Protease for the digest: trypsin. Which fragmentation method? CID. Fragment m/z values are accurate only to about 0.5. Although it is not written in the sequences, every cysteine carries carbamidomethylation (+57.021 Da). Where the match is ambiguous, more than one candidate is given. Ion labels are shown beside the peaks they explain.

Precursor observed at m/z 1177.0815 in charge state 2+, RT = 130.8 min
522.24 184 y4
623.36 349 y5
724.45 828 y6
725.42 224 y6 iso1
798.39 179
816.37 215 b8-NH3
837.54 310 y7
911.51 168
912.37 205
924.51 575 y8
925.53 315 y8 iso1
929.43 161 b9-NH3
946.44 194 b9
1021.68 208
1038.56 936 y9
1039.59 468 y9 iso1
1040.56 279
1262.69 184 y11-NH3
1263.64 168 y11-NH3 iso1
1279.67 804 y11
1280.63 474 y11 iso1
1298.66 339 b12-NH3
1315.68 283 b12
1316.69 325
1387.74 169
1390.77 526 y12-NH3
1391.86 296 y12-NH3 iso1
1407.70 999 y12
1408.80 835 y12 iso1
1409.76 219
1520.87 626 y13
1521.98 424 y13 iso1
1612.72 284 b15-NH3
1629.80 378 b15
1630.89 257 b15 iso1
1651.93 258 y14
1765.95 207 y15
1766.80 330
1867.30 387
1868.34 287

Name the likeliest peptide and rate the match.
NEGSVTNMIQQLNSLTTNFNK, probability 0.99

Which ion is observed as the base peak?
The peak at m/z 1407.70 is assigned to y12, which represents the last 12 residues (QQLNSLTTNFNK), charge 1+.

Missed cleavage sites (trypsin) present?
Missed cleavages: none.

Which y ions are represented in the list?
y4, y5, y6, y7, y8, y9, y11, y12, y13, y14 and y15.

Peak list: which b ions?
b9, b12 and b15.